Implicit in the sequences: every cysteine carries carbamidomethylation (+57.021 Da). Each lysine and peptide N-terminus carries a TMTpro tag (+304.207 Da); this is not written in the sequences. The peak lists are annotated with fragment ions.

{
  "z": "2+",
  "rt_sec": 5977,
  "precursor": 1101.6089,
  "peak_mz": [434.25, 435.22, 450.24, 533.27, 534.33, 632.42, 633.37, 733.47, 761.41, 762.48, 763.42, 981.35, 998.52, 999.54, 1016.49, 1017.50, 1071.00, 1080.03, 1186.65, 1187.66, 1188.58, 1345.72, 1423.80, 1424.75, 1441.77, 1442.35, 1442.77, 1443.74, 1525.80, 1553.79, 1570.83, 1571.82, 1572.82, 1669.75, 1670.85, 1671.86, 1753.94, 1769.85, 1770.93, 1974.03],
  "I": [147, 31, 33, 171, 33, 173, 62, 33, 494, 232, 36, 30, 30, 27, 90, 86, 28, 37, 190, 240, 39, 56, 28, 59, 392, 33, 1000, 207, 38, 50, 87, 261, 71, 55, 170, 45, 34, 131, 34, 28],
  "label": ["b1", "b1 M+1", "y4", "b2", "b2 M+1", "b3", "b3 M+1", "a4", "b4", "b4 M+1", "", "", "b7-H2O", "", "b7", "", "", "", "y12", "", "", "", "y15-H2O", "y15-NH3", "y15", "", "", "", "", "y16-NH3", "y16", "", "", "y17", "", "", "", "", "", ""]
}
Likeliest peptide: EVVEPGTPGLAAVVEAFGR
Probability: 0.90
Modified residues: only the fixed ones | Calculated mass: 2201.2017 Da | Error: +0.7 ppm | Backbone bonds with an ion: 6 of 18 | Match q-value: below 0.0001 | Source protein: Dephospho-CoA kinase (coaE, A0A291Q662) | Position in protein: 37-55 | Protein's organism: Streptomyces formicae | Observed mass: 2201.203 Da | Residues the ladder does not order: P5-T7, P8-E15, A16-R19

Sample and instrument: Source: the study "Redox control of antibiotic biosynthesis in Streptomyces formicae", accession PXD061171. Taxonomy: Streptomyces formicae. The sample: material: whole-cell biomass; medium: SFM agar; time: 5 days growth. Proteins were proteolysed with trypsin. Fragment spectra were generated by CID and measured on Orbitrap Eclipse. MS2 resolution: low (0.5 m/z tolerance).